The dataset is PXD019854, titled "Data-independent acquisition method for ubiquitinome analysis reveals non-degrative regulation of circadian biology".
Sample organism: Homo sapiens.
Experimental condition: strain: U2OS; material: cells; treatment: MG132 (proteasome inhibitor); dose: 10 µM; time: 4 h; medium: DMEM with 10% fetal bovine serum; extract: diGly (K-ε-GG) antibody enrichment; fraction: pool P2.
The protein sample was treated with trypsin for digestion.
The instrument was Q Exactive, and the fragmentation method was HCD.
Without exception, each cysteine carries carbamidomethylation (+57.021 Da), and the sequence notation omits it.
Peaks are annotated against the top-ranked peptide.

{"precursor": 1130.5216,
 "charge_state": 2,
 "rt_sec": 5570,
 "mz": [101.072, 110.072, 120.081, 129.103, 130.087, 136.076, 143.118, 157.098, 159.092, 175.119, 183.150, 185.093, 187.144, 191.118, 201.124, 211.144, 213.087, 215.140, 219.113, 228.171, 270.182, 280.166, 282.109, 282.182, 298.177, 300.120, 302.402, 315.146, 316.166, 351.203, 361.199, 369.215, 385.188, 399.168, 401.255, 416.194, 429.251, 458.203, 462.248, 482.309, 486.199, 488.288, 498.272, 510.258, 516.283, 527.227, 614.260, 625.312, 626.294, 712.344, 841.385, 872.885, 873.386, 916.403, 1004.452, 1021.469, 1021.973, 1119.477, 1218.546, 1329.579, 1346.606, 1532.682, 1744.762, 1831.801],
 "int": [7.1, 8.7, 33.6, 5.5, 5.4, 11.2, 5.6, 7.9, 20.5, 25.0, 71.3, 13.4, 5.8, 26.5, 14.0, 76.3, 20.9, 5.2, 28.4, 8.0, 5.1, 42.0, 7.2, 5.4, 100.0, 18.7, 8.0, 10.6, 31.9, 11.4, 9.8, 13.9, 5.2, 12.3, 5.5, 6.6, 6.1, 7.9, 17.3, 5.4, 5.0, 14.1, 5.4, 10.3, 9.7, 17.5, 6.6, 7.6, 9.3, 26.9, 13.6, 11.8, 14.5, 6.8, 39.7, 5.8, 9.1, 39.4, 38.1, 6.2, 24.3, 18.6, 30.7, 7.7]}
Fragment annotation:
101.072  imm. Q
120.081  imm. F
136.076  imm. Y
157.098  SP-28 internal
159.092  imm. W
175.119  y(1)
183.150  PL-28 internal
185.093  SP internal
191.118  a(2)
201.124  LS internal
211.144  PL internal
213.087  PD internal
219.113  b(2)
280.166  PLS-18 internal
282.109  SPD-18 internal
298.177  PLS internal
300.120  SPD internal
315.146  WQ internal
316.166  b(3)
361.199  y(2)
399.168  PDW internal
401.255  a(4)
429.251  b(4)
462.248  y(3)
486.199  SPDW internal
488.288  a(5)
498.272  b(5)-18
510.258  PLSPD internal
516.283  b(5)
527.227  PDWQ internal
625.312  y(4)
626.294  PDWQV internal
712.344  y(5)
841.385  y(6)
872.885  y(13)^2
873.386  y(13)^2+i
916.403  y(14)^2
1004.452  y(7)
1021.469  y(16)^2
1021.973  y(16)^2+i
1119.477  y(8)
1218.546  y(9)
1329.579  y(10)-17
1346.606  y(10)
1532.682  y(11)
1744.762  y(13)
1831.801  y(14)
Proposed sequence: AFPLSPDWQVDYESYTWR
Confidence: 0.99
PTMs: none | Chemical formula: C107H142N24O31 | Bond coverage: 15 of 17 | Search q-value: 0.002 | Species: Homo sapiens | Stretches of unproven order: A1-F2, P6-D7